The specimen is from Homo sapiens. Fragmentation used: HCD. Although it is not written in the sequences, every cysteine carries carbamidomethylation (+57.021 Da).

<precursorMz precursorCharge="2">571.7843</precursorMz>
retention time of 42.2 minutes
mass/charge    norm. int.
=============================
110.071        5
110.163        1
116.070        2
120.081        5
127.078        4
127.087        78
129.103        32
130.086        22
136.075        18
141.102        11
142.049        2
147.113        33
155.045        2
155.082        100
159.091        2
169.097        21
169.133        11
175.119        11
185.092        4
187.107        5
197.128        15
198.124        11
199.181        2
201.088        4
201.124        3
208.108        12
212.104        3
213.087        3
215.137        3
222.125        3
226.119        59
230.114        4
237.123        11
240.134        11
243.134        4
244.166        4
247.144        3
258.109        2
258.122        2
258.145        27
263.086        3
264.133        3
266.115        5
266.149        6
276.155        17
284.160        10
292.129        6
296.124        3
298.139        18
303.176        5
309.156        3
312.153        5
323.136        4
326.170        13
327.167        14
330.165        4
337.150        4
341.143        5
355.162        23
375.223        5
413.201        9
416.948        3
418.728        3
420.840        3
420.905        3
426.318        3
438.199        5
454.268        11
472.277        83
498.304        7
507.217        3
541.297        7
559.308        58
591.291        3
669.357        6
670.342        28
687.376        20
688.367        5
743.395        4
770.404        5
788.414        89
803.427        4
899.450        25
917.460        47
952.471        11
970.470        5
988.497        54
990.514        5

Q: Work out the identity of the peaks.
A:
m/z 147.113: y1
m/z 276.155: y2
m/z 375.223: y3
m/z 472.277: y4
m/z 559.308: y5
m/z 788.414: y7
m/z 917.460: y8
m/z 988.497: y9
m/z 155.082: b2
m/z 226.119: b3
m/z 355.162: b4
m/z 129.103: y1-H2O
m/z 130.086: y1-NH3
m/z 258.145: y2-H2O
m/z 454.268: y4-H2O
m/z 541.297: y5-H2O
m/z 669.357: y6-H2O
m/z 670.342: y6-NH3
m/z 770.404: y7-H2O
m/z 899.450: y8-H2O
m/z 208.108: b3-H2O
m/z 337.150: b4-H2O
m/z 438.199: b5-H2O
m/z 127.087: a2
m/z 198.124: a3
m/z 327.167: a4
m/z 141.102: internal PA-CO
m/z 169.097: internal PA
m/z 169.133: internal PV-CO
m/z 185.092: internal SP
m/z 197.128: internal PV
m/z 201.088: internal AE
m/z 212.104: internal TQ-H2O
m/z 230.114: internal TQ
m/z 266.149: internal SPV-H2O
m/z 284.160: internal SPV
m/z 298.139: internal PAE
m/z 326.170: internal PVE
m/z 413.201: internal SPVE

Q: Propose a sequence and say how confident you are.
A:
1) GPAETQSPVEK [90%]